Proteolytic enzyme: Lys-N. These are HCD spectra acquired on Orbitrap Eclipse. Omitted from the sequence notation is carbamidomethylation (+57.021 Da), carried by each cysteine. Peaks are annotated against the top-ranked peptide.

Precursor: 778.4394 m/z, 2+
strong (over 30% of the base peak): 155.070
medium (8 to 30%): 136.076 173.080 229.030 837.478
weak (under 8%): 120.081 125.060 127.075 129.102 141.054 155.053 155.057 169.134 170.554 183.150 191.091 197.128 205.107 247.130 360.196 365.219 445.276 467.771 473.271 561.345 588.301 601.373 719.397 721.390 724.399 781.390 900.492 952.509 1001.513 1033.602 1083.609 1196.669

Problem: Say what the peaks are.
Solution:
m/z 247.130: y2 +DL
m/z 719.397: y6
m/z 1083.609: y10
m/z 473.271: b5
m/z 724.399: b8 +PPG
m/z 837.478: b9 +L
m/z 467.771: b10++ +P
m/z 1033.602: b11 +V
m/z 1196.669: b12 +Y
m/z 445.276: a5
m/z 365.219: internal AVPP
m/z 588.301: internal PVYLD
m/z 136.076: imm(Y)

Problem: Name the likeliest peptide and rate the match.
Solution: {"KSSAVPPGLPVYLDL": 0.99}

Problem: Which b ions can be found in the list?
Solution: b5, b8, b9, b10, b11 and b12.

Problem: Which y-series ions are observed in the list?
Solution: y2, y6 and y10.

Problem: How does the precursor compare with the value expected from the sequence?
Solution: The expected m/z is 778.4401, making the error -1.0 ppm.

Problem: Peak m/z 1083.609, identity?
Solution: m/z 1083.609 represents y10, namely the last 10 residues (PPGLPVYLDL), charge 1+.